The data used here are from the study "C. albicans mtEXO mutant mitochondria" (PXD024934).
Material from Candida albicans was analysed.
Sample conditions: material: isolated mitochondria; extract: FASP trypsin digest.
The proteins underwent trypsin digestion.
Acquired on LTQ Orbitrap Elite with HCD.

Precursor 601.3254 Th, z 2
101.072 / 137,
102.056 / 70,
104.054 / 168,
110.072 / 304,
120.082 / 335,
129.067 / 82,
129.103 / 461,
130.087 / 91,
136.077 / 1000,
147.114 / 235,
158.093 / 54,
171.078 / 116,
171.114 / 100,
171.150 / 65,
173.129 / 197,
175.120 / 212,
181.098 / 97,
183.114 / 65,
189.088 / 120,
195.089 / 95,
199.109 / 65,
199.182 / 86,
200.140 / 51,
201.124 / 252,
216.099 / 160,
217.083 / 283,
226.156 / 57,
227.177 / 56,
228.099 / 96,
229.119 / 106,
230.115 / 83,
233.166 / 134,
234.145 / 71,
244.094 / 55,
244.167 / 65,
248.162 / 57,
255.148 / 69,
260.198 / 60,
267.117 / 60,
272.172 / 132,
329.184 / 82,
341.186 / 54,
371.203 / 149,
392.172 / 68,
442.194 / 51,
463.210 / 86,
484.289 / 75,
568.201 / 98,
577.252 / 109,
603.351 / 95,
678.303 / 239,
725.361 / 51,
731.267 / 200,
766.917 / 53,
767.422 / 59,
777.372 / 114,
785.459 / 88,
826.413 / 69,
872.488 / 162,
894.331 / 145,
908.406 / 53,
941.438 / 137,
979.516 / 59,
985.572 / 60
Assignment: TDLSSTILHSK [confident]
Molecular formula: C51H88N14O19
Matched intensity: 25%
Cleavages seen: 7 of 10
From protein: Mitochondrial thiamine pyrophosphate carrier 1 (CAALFM_C209510CA, Q59YC3)
Observed mass: 1200.636 Da
Fragment annotation:
101.072 / 137 (unassigned),
102.056 / 70 (unassigned),
104.054 / 168 (unassigned),
110.072 / 304 (H immonium),
120.082 / 335 (unassigned),
129.067 / 82 (unassigned),
129.103 / 461 (y(1)-18),
130.087 / 91 (y(1)-17),
136.077 / 1000 (unassigned),
147.114 / 235 (y(1)),
158.093 / 54 (unassigned),
171.078 / 116 (unassigned),
171.114 / 100 (unassigned),
171.150 / 65 (unassigned),
173.129 / 197 (unassigned),
175.120 / 212 (unassigned),
181.098 / 97 (unassigned),
183.114 / 65 (unassigned),
189.088 / 120 (a(2)),
195.089 / 95 (unassigned),
199.109 / 65 (unassigned),
199.182 / 86 (unassigned),
200.140 / 51 (unassigned),
201.124 / 252 (unassigned),
216.099 / 160 (unassigned),
217.083 / 283 (b(2)),
226.156 / 57 (unassigned),
227.177 / 56 (unassigned),
228.099 / 96 (unassigned),
229.119 / 106 (unassigned),
230.115 / 83 (unassigned),
233.166 / 134 (unassigned),
234.145 / 71 (y(2)),
244.094 / 55 (unassigned),
244.167 / 65 (unassigned),
248.162 / 57 (unassigned),
255.148 / 69 (unassigned),
260.198 / 60 (unassigned),
267.117 / 60 (unassigned),
272.172 / 132 (unassigned),
329.184 / 82 (unassigned),
341.186 / 54 (unassigned),
371.203 / 149 (y(3)),
392.172 / 68 (unassigned),
442.194 / 51 (unassigned),
463.210 / 86 (unassigned),
484.289 / 75 (y(4)),
568.201 / 98 (unassigned),
577.252 / 109 (unassigned),
603.351 / 95 (unassigned),
678.303 / 239 (unassigned),
725.361 / 51 (unassigned),
731.267 / 200 (unassigned),
766.917 / 53 (unassigned),
767.422 / 59 (unassigned),
777.372 / 114 (unassigned),
785.459 / 88 (y(7)),
826.413 / 69 (unassigned),
872.488 / 162 (y(8)),
894.331 / 145 (unassigned),
908.406 / 53 (unassigned),
941.438 / 137 (unassigned),
979.516 / 59 (unassigned),
985.572 / 60 (y(9))
Probably mixed in: HGEDEYYMVTNAGC[Carbamidomethyl]R (3+), giving y(1) 175.12, b(2) 195.09, y(3) 392.17, y(4) 463.21, b(5) 568.20, y(5) 577.25, y(6) 678.30, b(6) 731.27, y(7) 777.37, b(7) 894.33, y(8) 908.41